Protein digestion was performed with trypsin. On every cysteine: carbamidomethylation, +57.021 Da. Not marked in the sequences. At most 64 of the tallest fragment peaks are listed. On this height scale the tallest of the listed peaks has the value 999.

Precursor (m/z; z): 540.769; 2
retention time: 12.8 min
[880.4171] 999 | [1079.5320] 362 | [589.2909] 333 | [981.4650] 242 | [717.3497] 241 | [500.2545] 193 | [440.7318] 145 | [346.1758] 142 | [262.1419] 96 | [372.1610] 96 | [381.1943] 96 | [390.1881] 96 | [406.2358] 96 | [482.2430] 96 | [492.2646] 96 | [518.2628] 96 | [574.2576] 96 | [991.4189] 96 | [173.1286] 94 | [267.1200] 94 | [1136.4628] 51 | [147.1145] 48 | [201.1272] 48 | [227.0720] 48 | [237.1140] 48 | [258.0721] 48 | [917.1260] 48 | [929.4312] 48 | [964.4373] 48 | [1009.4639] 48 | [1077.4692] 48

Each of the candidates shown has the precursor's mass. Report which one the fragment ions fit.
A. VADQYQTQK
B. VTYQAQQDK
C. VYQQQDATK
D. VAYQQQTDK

B.

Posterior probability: 99%
Labelled peaks: y7 880.4171 | y5 589.2909 | y8 981.4650 | y6 717.3497 | y4-H2O 500.2545 | b3-H2O 346.1758 | y2 262.1419 | y3 390.1881 | y8-H2O++ 482.2430 | b4 492.2646 | y4 518.2628 | a2 173.1286 | y1 147.1145 | b2 201.1272 | y8-NH3 964.4373